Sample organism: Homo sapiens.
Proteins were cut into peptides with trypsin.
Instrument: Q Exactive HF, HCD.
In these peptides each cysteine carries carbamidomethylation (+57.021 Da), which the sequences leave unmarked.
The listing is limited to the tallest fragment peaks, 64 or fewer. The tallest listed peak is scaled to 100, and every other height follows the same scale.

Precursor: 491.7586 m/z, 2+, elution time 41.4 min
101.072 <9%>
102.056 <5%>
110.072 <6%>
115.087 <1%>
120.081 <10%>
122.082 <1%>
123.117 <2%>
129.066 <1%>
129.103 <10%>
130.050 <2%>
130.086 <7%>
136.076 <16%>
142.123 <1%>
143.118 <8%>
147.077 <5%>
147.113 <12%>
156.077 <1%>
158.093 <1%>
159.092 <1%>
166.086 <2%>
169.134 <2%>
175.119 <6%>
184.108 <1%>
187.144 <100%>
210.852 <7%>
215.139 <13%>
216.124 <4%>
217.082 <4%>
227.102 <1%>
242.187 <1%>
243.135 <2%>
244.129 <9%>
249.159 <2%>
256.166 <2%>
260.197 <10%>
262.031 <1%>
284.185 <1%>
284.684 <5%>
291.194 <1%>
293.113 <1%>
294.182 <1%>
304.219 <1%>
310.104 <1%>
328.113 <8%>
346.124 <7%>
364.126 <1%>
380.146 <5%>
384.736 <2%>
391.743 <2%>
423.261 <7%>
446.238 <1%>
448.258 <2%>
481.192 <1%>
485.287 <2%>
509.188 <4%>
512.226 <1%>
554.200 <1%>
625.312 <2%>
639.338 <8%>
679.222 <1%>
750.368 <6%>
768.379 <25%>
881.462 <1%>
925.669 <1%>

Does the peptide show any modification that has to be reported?
The answer is no.

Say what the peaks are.
y1 +K 147.113; y2 +L 260.197; y3 +Y 423.261; y5 +SE 639.338; y6 +E 768.379; y7 +L 881.462; b2 +TL 215.139; y1-H2O 129.103; y1-NH3 130.086; y2-H2O 242.187; y6-H2O 750.368; a2 187.144; int(ES) 217.082; int(LE) 243.135; int(EY) 293.113; int(ESE-H2O) 328.113; int(ESE) 346.124; int(SEY) 380.146; int(ESEY) 509.188; Imm-E 102.056; Imm-Y 136.076

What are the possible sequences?
TLESEYLK
Match confidence: 0.99

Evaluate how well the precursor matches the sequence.
The calculated m/z is 491.7582, so the error is +0.8 ppm.

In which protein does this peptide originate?
Basement membrane-specific heparan sulfate proteoglycan core protein (HSPG2, P98160), residues 118 to 125.

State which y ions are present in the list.
y1, y2, y3, y5, y6 and y7.

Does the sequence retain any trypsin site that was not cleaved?
Zero.